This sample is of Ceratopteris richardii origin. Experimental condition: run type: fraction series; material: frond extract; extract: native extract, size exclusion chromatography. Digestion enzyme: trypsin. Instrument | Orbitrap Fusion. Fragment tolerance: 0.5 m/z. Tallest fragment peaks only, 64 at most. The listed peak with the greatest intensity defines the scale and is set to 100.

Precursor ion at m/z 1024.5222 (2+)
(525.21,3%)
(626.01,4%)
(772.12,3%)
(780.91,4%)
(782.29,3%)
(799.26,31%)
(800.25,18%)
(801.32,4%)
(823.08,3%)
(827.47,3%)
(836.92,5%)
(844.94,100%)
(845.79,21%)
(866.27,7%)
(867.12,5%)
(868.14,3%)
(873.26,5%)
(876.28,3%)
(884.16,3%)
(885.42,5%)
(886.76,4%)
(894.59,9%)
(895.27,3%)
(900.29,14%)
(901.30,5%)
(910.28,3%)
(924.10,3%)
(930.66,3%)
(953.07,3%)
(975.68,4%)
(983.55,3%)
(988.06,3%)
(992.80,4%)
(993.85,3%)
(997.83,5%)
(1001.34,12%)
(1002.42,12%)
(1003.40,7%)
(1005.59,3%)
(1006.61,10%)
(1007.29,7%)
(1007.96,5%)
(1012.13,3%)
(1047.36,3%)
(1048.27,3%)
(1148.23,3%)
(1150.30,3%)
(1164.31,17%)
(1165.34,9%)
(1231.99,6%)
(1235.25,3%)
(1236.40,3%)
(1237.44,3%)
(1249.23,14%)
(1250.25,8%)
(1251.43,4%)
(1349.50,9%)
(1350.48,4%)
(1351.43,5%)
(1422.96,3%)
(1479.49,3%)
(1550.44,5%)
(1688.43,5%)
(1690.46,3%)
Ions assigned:
m/z 799.26: y8
m/z 900.29: y9
m/z 1001.34: y10
m/z 1164.31: y11
m/z 1349.50: y13
m/z 844.94: y16++
m/z 894.59: y17++
m/z 884.16: b8
m/z 1047.36: b9
m/z 1148.23: b10
m/z 1249.23: b11
m/z 782.29: y8-NH3
m/z 866.27: b8-H2O
m/z 800.25: y8 M+1
m/z 901.30: y9 M+1
m/z 1048.27: b9 M+1
m/z 1165.34: y11 M+1
m/z 1250.25: b11 M+1
m/z 1350.48: y13 M+1
Proposed peptide: EMVPLENAYTTPGSLAQVK, high, 90%
Modifications: none; Molecular formula: C90H146N22O30S; Calculated mass: 2047.0296 Da; Explained intensity: 57%; Bonds covered: 7 of 18; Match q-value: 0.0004; Protein's organism: Ceratopteris richardii; Observed mass: 2047.030 Da; Order not fixed by the main ion series: E1-M2, P4-E6, N7-A8, P12-K19